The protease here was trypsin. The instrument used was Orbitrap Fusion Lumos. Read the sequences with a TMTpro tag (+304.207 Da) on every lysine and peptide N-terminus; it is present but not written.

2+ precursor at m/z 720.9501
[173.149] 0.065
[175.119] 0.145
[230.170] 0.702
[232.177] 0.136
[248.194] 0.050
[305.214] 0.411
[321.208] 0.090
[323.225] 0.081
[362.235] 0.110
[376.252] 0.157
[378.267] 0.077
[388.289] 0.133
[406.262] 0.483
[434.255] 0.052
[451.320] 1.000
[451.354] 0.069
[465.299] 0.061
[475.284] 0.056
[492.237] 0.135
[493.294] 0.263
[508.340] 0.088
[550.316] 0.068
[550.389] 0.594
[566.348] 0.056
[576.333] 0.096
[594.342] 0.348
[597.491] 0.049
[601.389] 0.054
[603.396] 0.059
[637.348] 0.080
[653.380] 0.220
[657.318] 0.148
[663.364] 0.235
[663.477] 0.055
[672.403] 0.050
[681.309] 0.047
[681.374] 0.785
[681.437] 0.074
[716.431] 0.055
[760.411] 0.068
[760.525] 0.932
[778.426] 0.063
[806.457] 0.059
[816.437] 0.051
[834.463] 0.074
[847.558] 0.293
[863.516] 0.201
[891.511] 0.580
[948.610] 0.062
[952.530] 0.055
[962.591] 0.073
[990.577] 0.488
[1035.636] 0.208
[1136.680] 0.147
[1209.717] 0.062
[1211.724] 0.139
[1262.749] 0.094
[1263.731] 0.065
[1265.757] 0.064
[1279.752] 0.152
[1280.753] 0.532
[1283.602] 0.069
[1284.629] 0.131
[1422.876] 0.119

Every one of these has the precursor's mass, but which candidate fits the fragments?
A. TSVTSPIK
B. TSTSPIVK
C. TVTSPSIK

B - TSTSPIVK.

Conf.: 0.99
Labelled peaks: 305.21 cleaved tag | 378.27 a1 | 406.26 b1 | 451.32 y1 | 465.30 a2 | 475.28 b2-H2O | 493.29 b2 | 550.39 y2 | 566.35 a3 | 576.33 b3-H2O | 594.34 b3 | 653.38 a4 | 663.36 b4-H2O | 663.48 y3 | 681.37 b4 | 760.41 b5-H2O | 760.53 y4 | 778.43 b5 | 847.56 y5 | 863.52 a6 | 891.51 b6 | 948.61 y6 | 962.59 a7 | 990.58 b7 | 1035.64 y7